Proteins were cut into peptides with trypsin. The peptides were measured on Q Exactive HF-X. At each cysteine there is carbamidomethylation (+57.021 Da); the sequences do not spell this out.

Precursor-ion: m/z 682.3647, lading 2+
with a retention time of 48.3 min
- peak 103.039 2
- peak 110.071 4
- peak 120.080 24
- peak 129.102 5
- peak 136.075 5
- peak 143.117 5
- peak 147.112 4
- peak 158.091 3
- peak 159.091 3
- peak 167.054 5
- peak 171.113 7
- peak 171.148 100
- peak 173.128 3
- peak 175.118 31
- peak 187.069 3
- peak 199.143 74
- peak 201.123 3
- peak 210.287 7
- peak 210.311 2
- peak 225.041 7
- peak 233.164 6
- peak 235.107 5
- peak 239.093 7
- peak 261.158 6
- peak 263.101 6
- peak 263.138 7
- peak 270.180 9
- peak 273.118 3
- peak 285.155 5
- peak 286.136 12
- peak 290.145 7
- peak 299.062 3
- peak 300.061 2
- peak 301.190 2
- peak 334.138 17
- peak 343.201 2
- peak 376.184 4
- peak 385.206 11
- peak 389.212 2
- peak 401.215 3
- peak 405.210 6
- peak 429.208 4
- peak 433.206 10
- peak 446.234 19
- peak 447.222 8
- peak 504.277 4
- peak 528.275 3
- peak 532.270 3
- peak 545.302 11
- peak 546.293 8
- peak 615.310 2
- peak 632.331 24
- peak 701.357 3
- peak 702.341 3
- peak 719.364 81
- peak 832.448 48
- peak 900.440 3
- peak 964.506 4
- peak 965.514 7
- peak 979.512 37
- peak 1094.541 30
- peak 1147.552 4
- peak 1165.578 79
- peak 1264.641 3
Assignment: VVADFLSSVGVDR (99%)
Mods: none; Theoretical neutral mass: 1362.7143 Da; Mass error: +0.4 ppm; Matched intensity: 87%; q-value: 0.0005; Measured neutral mass: 1362.715 Da; Order not shown by the fragments: none
Annotated peaks:
171.148 a2
719.364 y7
1165.578 y11
199.143 b2
832.448 y8
979.512 y9
175.118 y1
1094.541 y10
120.080 Imm-F
632.331 y6
446.234 y4
334.138 int. ADF
286.136 int. VAD
385.206 b4
545.302 y5
433.206 int. VADF
270.180 b3
447.222 int. ADFL
171.113 int. VA
290.145 y2
233.164 int. FL-CO
261.158 int. FL
263.101 int. DF
143.117 int. VA-CO
235.107 int. DF-CO
504.277 a5
376.184 int. DFL
429.208 y4-NH3
273.118 y2-NH3
1264.641 y12
702.341 y7-NH3
532.270 b5
201.123 int. LS
187.069 int. AD
701.357 y7-H2O
173.128 int. LS-CO
158.091 y1-NH3
528.275 y5-NH3
615.310 y6-NH3
389.212 y3